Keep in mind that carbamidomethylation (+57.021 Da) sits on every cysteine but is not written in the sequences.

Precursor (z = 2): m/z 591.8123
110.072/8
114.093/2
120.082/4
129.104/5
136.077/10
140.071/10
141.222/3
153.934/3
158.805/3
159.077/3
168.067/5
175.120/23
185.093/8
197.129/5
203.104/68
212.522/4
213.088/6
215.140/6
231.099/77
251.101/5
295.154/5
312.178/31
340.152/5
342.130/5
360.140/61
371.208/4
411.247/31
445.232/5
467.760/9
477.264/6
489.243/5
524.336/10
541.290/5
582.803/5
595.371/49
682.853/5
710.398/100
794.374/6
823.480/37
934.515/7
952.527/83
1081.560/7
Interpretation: TEEIDALVHR [0.99]
Mods: none
Molecular formula: C50H83N15O18
Intensity explained: 85%
Protein: Methionine aminopeptidase 1D, mitochondrial (METAP1D, Q6UB28)
Precursor neutral mass: 1181.610 Da
Order not fixed by the main ion series: none
Fragment assignments:
110.072/8 "imm H"
114.093/2 "none"
120.082/4 "none"
129.104/5 "none"
136.077/10 "none"
140.071/10 "none"
141.222/3 "none"
153.934/3 "none"
158.805/3 "none"
159.077/3 "none"
168.067/5 "none"
175.120/23 "y1"
185.093/8 "none"
197.129/5 "none"
203.104/68 "a2"
212.522/4 "none"
213.088/6 "b2-H2O"
215.140/6 "none"
231.099/77 "b2"
251.101/5 "none"
295.154/5 "y2-NH3"
312.178/31 "y2"
340.152/5 "none"
342.130/5 "b3-H2O"
360.140/61 "b3"
371.208/4 "none"
411.247/31 "y3"
445.232/5 "none"
467.760/9 "y8-H2O^2"
477.264/6 "none"
489.243/5 "none"
524.336/10 "y4"
541.290/5 "y9^2"
582.803/5 "precursor-H2O^2"
595.371/49 "y5"
682.853/5 "none"
710.398/100 "y6"
794.374/6 "none"
823.480/37 "y7"
934.515/7 "y8-H2O"
952.527/83 "y8"
1081.560/7 "y9"

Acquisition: Taxonomy: Homo sapiens. Peptide fragmentation: HCD.